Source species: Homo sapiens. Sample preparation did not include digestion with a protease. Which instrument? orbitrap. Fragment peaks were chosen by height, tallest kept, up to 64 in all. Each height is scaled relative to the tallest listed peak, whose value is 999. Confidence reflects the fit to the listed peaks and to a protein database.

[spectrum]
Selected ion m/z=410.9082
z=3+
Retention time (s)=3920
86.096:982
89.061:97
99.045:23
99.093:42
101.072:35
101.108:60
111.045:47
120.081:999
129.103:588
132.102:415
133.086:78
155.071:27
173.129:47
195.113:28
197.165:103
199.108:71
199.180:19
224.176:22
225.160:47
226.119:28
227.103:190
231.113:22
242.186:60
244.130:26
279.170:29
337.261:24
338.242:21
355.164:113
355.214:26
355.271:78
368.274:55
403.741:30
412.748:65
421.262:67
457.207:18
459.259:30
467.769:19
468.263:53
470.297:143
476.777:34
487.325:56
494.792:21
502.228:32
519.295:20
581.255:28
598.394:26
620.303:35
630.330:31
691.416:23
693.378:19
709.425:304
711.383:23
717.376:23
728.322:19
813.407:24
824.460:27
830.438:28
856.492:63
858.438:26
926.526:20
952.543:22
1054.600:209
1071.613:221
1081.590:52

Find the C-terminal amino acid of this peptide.
That is leucine or isoleucine (L/I).

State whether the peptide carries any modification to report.
The answer is no.

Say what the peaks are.
m/z 132.102: y1 +L
m/z 279.170: y2 +F
m/z 242.186: b2 +KL
m/z 355.271: b3 +L
m/z 470.297: b4 +D
m/z 598.394: b5 +K
m/z 412.748: b7++ +PE
m/z 952.543: b8 +Q
m/z 476.777: b8++
m/z 858.438: y7-H2O
m/z 224.176: b2-H2O
m/z 225.160: b2-NH3
m/z 337.261: b3-H2O
m/z 338.242: b3-NH3
m/z 403.741: b7-H2O++
m/z 467.769: b8-H2O++
m/z 468.263: b8-NH3++
m/z 101.108: a1
m/z 199.108: PE-CO internal
m/z 227.103: PE internal
m/z 244.130: DK internal
m/z 355.164: PEQ internal
m/z 502.228: PEQF internal
m/z 86.096: imm. L/I
m/z 101.072: imm. Q
m/z 120.081: imm. F

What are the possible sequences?
KLLDKPEQFL
Conf.: 0.99

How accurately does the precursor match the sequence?
We calculate m/z 410.9079, so the error is +0.6 ppm.

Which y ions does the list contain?
y1 and y2.

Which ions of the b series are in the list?
b2, b3, b4, b5, b7 and b8.